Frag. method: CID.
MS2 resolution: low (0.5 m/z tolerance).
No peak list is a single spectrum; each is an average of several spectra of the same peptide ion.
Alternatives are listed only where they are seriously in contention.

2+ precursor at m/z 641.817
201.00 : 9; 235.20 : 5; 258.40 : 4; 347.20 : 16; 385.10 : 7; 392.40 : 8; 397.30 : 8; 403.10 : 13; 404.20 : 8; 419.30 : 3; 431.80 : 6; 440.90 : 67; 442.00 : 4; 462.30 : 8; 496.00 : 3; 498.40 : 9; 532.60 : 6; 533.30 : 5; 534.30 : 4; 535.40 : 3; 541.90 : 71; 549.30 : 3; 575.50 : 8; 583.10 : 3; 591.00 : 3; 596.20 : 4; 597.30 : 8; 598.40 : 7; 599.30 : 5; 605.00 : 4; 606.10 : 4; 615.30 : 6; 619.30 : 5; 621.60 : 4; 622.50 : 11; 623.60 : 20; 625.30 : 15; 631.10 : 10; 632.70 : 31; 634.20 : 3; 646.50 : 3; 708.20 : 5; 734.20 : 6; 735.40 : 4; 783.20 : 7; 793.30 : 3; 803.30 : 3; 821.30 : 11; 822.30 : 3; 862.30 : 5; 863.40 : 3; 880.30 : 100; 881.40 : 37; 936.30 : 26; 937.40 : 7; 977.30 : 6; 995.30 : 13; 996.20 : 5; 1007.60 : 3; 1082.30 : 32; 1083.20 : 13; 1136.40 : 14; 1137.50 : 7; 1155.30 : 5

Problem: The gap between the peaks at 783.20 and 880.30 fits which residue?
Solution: Between the peaks lies a gap of 97.10, matching proline (P), for which the residue mass is 97.05.

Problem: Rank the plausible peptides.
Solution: SLSDPHALDAEK
Est. probability: 0.99
Could also be: none in contention

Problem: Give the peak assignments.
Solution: 201.00 (b2); 347.20 (y3); 385.10 (b4-H2O); 403.10 (b4); 440.90 (y8²⁺); 498.40 (y9²⁺); 541.90 (y10²⁺); 619.30 (b6-H2O); 632.70 (prec-H2O²⁺); 708.20 (b7); 783.20 (y7); 793.30 (a8); 803.30 (b8-H2O); 821.30 (b8); 822.30 (b8+i); 862.30 (y8-H2O); 880.30 (y8); 881.40 (y8+i); 936.30 (b9); 937.40 (b9+i); 977.30 (y9-H2O); 995.30 (y9); 996.20 (y9+i); 1082.30 (y10); 1083.20 (y10+i); 1136.40 (b11); 1137.50 (b11+i)

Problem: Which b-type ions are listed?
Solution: b2, b4, b7, b8, b9 and b11.

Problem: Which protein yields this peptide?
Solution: Heat shock protein 90 homolog (swo1, P41887), residues 50 to 61.

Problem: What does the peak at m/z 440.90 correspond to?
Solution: The ion y8²⁺ gives the peak at m/z 440.90; it corresponds to the last 8 residues (PHALDAEK), charge 2+.

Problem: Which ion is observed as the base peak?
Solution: For m/z 880.30, the assignment is y8: the last 8 residues (PHALDAEK), charge 1+.